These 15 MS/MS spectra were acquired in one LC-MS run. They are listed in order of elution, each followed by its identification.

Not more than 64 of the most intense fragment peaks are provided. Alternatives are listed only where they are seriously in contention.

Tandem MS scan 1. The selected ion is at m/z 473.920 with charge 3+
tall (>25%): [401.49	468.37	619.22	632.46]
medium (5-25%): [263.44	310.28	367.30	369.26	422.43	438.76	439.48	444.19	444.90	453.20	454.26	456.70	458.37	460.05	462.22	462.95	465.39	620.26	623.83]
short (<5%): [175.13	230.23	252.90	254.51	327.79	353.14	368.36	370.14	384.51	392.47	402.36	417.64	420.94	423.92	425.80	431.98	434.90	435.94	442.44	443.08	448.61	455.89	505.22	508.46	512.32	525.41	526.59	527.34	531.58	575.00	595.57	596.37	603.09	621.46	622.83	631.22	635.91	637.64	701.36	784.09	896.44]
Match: [TMT6plex]-HHDFERPPR (99%)
PTMs: a TMT 6/10/11-plex tag on the N-terminus; Molecular formula: C60[13C]4H95N20[15N]O16; Calculated mass: 1418.7370 Da; Bond coverage: 7 of 8; Taxon: Paratrimastix pyriformis; Precursor neutral mass: 1418.738 Da
Labelled peaks:
175.13,y1
263.44,y4++
327.79,y5++
367.30,b1
368.36,b1 13C
369.26,y3
401.49,y6++
439.48,b5-H2O++
468.37,precursor-H2O+++
525.41,y4
527.34,y8++
575.00,b7++
619.22,b3
620.26,b3 13C

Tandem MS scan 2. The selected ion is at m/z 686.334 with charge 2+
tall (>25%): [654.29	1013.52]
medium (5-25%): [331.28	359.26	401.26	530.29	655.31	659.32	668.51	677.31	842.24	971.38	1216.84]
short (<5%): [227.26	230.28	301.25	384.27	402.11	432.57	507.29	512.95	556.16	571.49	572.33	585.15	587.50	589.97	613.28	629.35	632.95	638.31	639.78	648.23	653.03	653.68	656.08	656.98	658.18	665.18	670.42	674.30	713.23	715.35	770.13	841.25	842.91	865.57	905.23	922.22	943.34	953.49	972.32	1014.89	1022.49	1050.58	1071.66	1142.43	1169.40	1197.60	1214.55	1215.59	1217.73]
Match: [TMT6plex]-EPGAEEEPER (99%)
PTMs: a TMT 6/10/11-plex tag on the N-terminus; Molecular formula: C54[13C]4H91N14[15N]O23; Calculated mass: 1370.6517 Da; Bond coverage: 5 of 9; Taxon: Paratrimastix pyriformis; Precursor neutral mass: 1370.653 Da
Labelled peaks:
331.28,a1
359.26,b1
384.27,y3-NH3
401.26,y3
402.11,y3 13C
507.29,y9++
530.29,y4
659.32,y5
677.31,precursor-H2O++
842.24,b6 or y7-NH3
971.38,b7
972.32,b7 13C
1013.52,y9
1197.60,b9

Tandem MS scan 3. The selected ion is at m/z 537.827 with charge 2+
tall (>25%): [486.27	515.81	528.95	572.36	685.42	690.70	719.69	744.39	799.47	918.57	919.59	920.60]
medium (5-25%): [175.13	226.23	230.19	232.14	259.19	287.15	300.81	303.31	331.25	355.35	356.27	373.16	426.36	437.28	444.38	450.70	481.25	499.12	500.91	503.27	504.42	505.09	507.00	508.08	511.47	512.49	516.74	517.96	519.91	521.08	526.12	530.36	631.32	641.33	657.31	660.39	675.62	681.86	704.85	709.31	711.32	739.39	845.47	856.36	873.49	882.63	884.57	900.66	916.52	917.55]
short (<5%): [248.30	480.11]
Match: [TMT6plex]-TLQLNTR (99%)
PTMs: a TMT 6/10/11-plex tag on the N-terminus; Molecular formula: C43[13C]4H84N13[15N]O14; Calculated mass: 1073.6396 Da; Bond coverage: 6 of 6; Taxon: Paratrimastix pyriformis; Precursor neutral mass: 1073.639 Da
Labelled peaks:
175.13,y1
259.19,y2-NH3
303.31,a1
331.25,b1
373.16,y3-NH3
426.36,b2-H2O
444.38,b2
486.27,y4-NH3
503.27,y4
528.95,precursor-H2O++
572.36,b3
631.32,y5
685.42,b4
744.39,y6
799.47,b5
882.63,b6-H2O
900.66,b6

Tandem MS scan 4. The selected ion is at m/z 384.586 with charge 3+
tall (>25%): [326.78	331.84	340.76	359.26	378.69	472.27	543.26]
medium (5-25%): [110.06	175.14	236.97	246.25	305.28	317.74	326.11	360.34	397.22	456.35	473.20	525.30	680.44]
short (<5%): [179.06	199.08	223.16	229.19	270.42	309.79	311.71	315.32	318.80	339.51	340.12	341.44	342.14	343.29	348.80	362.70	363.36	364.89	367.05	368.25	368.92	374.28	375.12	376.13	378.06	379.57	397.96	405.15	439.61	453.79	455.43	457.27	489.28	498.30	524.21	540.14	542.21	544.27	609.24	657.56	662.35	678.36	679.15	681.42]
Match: [TMT6plex]-LLSHILAR (90%); or [TMT6plex]-IISHIIAR (5%)
The I/L forms fit the peaks equally well.
PTMs: a TMT 6/10/11-plex tag on the N-terminus; Molecular formula: C50[13C]4H95N14[15N]O12; Calculated mass: 1150.7389 Da; Bond coverage: 7 of 7; Precursor neutral mass: 1150.736 Da
Labelled peaks, assuming the first:
110.06,immonium H
175.14,y1
246.25,y2
305.28,y5++
331.84,b4-H2O++
340.76,b4++
343.29,b1
348.80,y6++
359.26,y3
360.34,y3 13C
378.69,precursor-H2O+++
397.22,b5++
453.79,b6++
456.35,b2
457.27,b2 13C
472.27,y4
473.20,y4 13C
489.28,b7++
525.30,b3-H2O
543.26,b3
544.27,b3 13C
680.44,b4
681.42,b4 13C

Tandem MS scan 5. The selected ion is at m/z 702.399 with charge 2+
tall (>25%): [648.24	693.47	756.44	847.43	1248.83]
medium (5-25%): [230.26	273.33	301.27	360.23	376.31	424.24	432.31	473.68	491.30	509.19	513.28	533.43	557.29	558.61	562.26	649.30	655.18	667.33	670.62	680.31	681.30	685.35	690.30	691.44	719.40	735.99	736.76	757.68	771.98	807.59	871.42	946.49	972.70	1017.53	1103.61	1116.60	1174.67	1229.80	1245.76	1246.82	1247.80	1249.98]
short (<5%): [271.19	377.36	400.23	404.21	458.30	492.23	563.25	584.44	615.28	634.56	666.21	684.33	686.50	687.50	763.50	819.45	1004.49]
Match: [TMT6plex]-AMTDAQVAVLR (99%)
PTMs: a TMT 6/10/11-plex tag on the N-terminus; Molecular formula: C57[13C]4H107N16[15N]O18S; Calculated mass: 1402.7805 Da; Bond coverage: 10 of 10; Taxon: Paratrimastix pyriformis; Precursor neutral mass: 1402.783 Da
Labelled peaks:
271.19,y2-NH3
273.33,a1
301.27,b1
404.21,a2
432.31,b2
458.30,y4
533.43,b3
557.29,y5
648.24,b4
649.30,b4 13C
685.35,y6
686.50,y6 13C
693.47,precursor-H2O++
719.40,b5
756.44,y7
819.45,a6
847.43,b6
871.42,y8
946.49,b7
972.70,y9
1017.53,b8
1103.61,y10
1116.60,b9
1229.80,b10

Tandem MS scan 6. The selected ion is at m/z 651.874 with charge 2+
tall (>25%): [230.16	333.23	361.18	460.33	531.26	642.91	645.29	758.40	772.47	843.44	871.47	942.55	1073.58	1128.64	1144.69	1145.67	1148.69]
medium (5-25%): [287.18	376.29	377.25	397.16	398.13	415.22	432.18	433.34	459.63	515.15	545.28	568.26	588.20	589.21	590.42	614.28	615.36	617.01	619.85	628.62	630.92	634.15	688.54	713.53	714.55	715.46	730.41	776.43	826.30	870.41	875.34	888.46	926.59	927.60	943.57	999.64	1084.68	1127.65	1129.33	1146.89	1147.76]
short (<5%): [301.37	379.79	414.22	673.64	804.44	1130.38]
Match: [TMT6plex]-MVAGGLLQER (99%)
PTMs: a TMT 6/10/11-plex tag on the N-terminus; Molecular formula: C53[13C]4H100N15[15N]O16S; Calculated mass: 1301.7328 Da; Bond coverage: 9 of 9; Taxon: Paratrimastix pyriformis; Precursor neutral mass: 1301.733 Da
Labelled peaks:
287.18,y2-NH3
333.23,a1
361.18,b1
414.22,y3-H2O
415.22,y3-NH3
432.18,y3
433.34,y3 13C
460.33,b2
531.26,b3
545.28,y4
588.20,b4
642.91,precursor-H2O++
645.29,b5
715.46,y6
730.41,a6
758.40,b6
772.47,y7
843.44,y8
871.47,b7
942.55,y9
943.57,y9 13C
999.64,b8
1128.64,b9

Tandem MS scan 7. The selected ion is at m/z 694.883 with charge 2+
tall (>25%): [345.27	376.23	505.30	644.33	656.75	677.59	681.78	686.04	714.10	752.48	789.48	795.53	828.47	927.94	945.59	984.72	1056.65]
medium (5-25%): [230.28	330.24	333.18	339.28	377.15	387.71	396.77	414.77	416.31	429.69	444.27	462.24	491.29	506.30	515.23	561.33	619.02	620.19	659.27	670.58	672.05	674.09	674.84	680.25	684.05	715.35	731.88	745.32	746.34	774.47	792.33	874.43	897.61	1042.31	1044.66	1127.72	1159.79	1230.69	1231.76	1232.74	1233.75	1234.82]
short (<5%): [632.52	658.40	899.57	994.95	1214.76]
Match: [TMT6plex]-DVAEALVEASR (99%)
PTMs: a TMT 6/10/11-plex tag on the N-terminus; Molecular formula: C56[13C]4H102N15[15N]O21; Calculated mass: 1387.7510 Da; Bond coverage: 9 of 10; Taxon: Paratrimastix pyriformis; Precursor neutral mass: 1387.751 Da
Labelled peaks:
333.18,y3
345.27,b1
416.31,a2
444.27,b2
462.24,y4
515.23,b3
561.33,y5
644.33,b4
686.04,precursor-H2O++
745.32,y7
746.34,y7 13C
828.47,b6
874.43,y8
899.57,a7
945.59,y9
1044.66,y10
1056.65,b8
1127.72,b9
1214.76,b10

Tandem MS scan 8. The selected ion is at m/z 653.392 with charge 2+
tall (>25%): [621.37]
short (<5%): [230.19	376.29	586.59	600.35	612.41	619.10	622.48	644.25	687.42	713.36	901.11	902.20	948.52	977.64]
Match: [TMT6plex]-VLSALM[Oxidation]ISAR (90%)
PTMs: a TMT 6/10/11-plex tag on the N-terminus and oxidation on M6; Molecular formula: C54[13C]4H105N14[15N]O16S; Calculated mass: 1304.7689 Da; Bond coverage: 0 of 9; Taxon: Paratrimastix pyriformis; Precursor neutral mass: 1304.769 Da
Labelled peaks:
644.25,precursor-H2O++

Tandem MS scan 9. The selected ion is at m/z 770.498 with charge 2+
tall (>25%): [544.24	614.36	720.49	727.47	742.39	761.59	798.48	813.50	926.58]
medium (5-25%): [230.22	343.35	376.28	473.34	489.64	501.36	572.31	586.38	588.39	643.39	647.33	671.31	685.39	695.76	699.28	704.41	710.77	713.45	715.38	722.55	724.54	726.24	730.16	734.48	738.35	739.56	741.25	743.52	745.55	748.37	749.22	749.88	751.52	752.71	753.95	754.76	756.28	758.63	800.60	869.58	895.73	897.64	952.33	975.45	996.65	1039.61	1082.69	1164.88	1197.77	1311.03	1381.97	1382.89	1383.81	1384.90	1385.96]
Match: [TMT6plex]-IGTLLAPTPAK[TMT6plex] (99%)
PTMs: a TMT 6/10/11-plex tag on the N-terminus and a TMT 6/10/11-plex tag on K11; Molecular formula: C66[13C]8H128N14[15N]2O18; Calculated mass: 1538.9802 Da; Bond coverage: 7 of 10; Taxon: Paratrimastix pyriformis; Precursor neutral mass: 1538.981 Da
Labelled peaks:
343.35,b1
376.28,y1
473.34,a3
501.36,b3
544.24,y3
586.38,a4
614.36,b4
724.54,y5-H2O
727.47,b5
742.39,y5
743.52,y5 13C
761.59,precursor-H2O++
798.48,b6
813.50,y6
926.58,y7
996.65,b8
1039.61,y8
1197.77,y10

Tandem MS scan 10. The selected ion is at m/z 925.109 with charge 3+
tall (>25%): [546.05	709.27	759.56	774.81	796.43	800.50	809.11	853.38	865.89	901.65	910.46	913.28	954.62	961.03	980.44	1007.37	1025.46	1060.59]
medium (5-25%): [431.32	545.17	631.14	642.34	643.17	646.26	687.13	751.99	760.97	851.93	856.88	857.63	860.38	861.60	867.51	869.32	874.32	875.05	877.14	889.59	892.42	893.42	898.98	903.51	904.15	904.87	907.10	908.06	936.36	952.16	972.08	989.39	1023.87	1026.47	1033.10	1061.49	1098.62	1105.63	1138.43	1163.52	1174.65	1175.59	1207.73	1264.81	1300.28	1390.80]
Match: [TMT6plex]-DVTTLDWNSEGTSLATGSYDGQAR (99%)
PTMs: a TMT 6/10/11-plex tag on the N-terminus; Molecular formula: C114[13C]4H182N31[15N]O45; Calculated mass: 2772.3041 Da; Bond coverage: 17 of 23; Taxon: Paratrimastix pyriformis; Precursor neutral mass: 2772.305 Da
Labelled peaks:
431.32,y4
545.17,b3
646.26,b4
709.27,y6
759.56,b5
774.81,b12++
796.43,y7
800.50,y16++
853.38,y8
857.63,y17++
865.89,b14-H2O++
874.32,b6
875.05,b14++
901.65,b15-H2O++
910.46,b15++
952.16,b16-H2O++
954.62,y9
961.03,b16++
980.44,b17-H2O++
989.39,b17++
1025.46,y10
1026.47,y10 13C
1033.10,b18++
1060.59,b7
1061.49,b7 13C
1138.43,y11
1174.65,b8
1175.59,b8 13C
1264.81,b22++
1300.28,b23++
1390.80,b10

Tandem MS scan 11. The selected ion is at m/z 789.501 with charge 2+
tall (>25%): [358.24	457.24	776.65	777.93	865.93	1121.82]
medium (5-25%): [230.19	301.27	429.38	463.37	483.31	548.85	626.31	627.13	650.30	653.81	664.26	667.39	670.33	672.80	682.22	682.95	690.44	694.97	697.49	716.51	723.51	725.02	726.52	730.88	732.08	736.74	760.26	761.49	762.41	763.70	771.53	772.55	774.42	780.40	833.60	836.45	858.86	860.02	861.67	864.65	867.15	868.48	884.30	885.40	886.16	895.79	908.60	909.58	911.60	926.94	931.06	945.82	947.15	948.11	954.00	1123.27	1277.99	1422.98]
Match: [TMT6plex]-AGVPLGALPTALLR (90%)
PTMs: a TMT 6/10/11-plex tag on the N-terminus; Molecular formula: C70[13C]4H129N18[15N]O18; Calculated mass: 1576.9868 Da; Bond coverage: 5 of 13; Taxon: Paratrimastix pyriformis; Precursor neutral mass: 1576.987 Da
Labelled peaks:
301.27,b1
358.24,b2
429.38,a3
457.24,b3
667.39,b5
670.33,y6
780.40,precursor-H2O++
836.45,y8-H2O
908.60,b8
911.60,y9
1121.82,y11

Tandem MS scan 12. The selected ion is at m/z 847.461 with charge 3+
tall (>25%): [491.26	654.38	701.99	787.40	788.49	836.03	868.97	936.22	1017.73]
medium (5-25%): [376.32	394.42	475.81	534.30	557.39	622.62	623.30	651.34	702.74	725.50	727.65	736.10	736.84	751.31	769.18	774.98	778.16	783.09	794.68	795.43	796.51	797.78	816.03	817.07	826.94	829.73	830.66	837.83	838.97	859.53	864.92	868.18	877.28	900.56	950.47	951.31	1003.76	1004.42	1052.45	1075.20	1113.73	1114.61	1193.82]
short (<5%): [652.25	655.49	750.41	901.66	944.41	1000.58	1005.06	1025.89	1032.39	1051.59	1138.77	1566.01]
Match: [TMT6plex]-IALTDADALMGTSTYPGVGTK[TMT6plex] (90%)
PTMs: a TMT 6/10/11-plex tag on the N-terminus and a TMT 6/10/11-plex tag on K21; Molecular formula: C106[13C]8H188N24[15N]2O36S; Calculated mass: 2539.3609 Da; Bond coverage: 11 of 20; Precursor neutral mass: 2539.361 Da
Labelled peaks:
376.32,y1
394.42,y6++
475.81,y7++
534.30,y3
557.39,b9++
623.30,b10++
651.34,b11++
701.99,b12++
725.50,b5-H2O
736.84,b13-H2O++ or b13-NH3++
787.40,y6
788.49,y6 13C
877.28,b15++
950.47,y7
951.31,y7 13C
1000.58,b8
1004.42,b18++
1032.39,b19++
1051.59,y8
1113.73,b9
1138.77,y9

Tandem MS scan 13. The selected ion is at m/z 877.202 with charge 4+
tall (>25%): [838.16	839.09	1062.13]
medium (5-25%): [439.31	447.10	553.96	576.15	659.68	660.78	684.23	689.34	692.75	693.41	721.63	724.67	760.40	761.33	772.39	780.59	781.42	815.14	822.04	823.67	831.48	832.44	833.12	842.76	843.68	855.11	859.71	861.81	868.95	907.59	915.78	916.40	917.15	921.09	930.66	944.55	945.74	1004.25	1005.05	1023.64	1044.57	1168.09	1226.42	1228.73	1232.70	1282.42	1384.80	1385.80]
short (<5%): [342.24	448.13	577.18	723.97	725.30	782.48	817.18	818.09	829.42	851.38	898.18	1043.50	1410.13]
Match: [TMT6plex]-TRPGLPAPSPDEIDPSFDPDEVLAAIHTYR (99%)
PTMs: a TMT 6/10/11-plex tag on the N-terminus; Molecular formula: C154[13C]4H242N39[15N]O50; Calculated mass: 3504.7728 Da; Bond coverage: 14 of 29; Taxon: Paratrimastix pyriformis; Precursor neutral mass: 3504.779 Da
Labelled peaks:
439.31,y3
553.96,b9++
576.15,y4
577.18,y4 13C
689.34,y5
760.40,y6
781.42,b13++
831.48,y7
832.44,y7 13C
851.38,b6
916.40,y16++
930.66,b16++
944.55,y8
1004.25,b17++
1043.50,y9
1384.80,y12
1385.80,y12 13C

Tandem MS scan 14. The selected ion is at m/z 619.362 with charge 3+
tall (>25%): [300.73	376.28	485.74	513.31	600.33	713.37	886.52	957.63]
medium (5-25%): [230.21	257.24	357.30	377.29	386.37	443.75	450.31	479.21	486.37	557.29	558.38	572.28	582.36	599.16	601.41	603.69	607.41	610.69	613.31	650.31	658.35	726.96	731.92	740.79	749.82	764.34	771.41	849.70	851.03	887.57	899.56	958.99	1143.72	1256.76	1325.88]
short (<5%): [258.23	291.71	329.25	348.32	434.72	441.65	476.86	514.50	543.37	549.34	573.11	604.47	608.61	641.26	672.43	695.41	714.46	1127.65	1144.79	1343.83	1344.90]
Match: [TMT6plex]-VLDTLDAWLSHK[TMT6plex] (99%)
PTMs: a TMT 6/10/11-plex tag on the N-terminus and a TMT 6/10/11-plex tag on K12; Molecular formula: C80[13C]8H140N18[15N]2O23; Calculated mass: 1855.0609 Da; Bond coverage: 10 of 11; Taxon: Paratrimastix pyriformis; Precursor neutral mass: 1855.064 Da
Labelled peaks:
257.24,y2++
300.73,y3++
329.25,b1
357.30,y4++
376.28,y1
377.29,y1 13C
434.72,b6-H2O++
443.75,b6++
450.31,y5++
476.86,y6-H2O++
479.21,b7++
485.74,y6++
513.31,y2
514.50,y2 13C
543.37,y7++
557.29,b3
558.38,b3 13C
572.28,b8++
582.36,y3-H2O
600.33,y3
601.41,y3 13C
613.31,precursor-H2O+++
650.31,y9++
658.35,b4
672.43,b10++
695.41,y4-H2O
713.37,y4
714.46,y4 13C
731.92,b11-H2O++
764.34,y11++
771.41,b5
886.52,b6
887.57,b6 13C
899.56,y5
957.63,b7
1143.72,b8
1144.79,b8 13C
1256.76,b9
1343.83,b10
1344.90,b10 13C

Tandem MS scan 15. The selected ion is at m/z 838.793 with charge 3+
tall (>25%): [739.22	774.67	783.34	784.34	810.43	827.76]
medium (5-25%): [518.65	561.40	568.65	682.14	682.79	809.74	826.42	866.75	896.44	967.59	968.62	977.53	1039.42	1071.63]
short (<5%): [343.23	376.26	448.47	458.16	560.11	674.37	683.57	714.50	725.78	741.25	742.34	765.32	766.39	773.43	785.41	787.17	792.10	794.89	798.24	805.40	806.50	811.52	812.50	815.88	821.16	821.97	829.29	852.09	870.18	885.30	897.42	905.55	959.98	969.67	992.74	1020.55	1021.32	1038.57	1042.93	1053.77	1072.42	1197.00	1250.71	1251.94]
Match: [TMT6plex]-FVNTDVMVDLIAAIPAQNTPR (90%)
PTMs: a TMT 6/10/11-plex tag on the N-terminus; Molecular formula: C109[13C]4H185N28[15N]O33S; Calculated mass: 2513.3515 Da; Bond coverage: 9 of 20; Taxon: Paratrimastix pyriformis; Precursor neutral mass: 2513.357 Da
Labelled peaks:
568.65,b8++
682.79,b10++
739.22,b11++
774.67,b12++
783.34,y7
784.34,y7 13C
805.40,y15++
806.50,b5
810.43,b13++
866.75,b14++
896.44,y8
897.42,y8 13C
905.55,b6
967.59,y9
1038.57,y10
1250.71,b9

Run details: The sample under study is from Paratrimastix pyriformis. The study maps the subcellular proteome of the free-living anaerobic flagellate Paratrimastix pyriformis, which has reduced mitochondria, using LOPIT. Differential centrifugation fractions were TMT-labelled, pooled into one multiplex and split into high-pH reversed-phase fractions, to assign proteins to organelles including those of one-carbon folate metabolism. The enzyme used for digestion was trypsin. These are CID spectra acquired on Orbitrap Fusion. Fragment masses are of low resolution, good to about 0.5 m/z.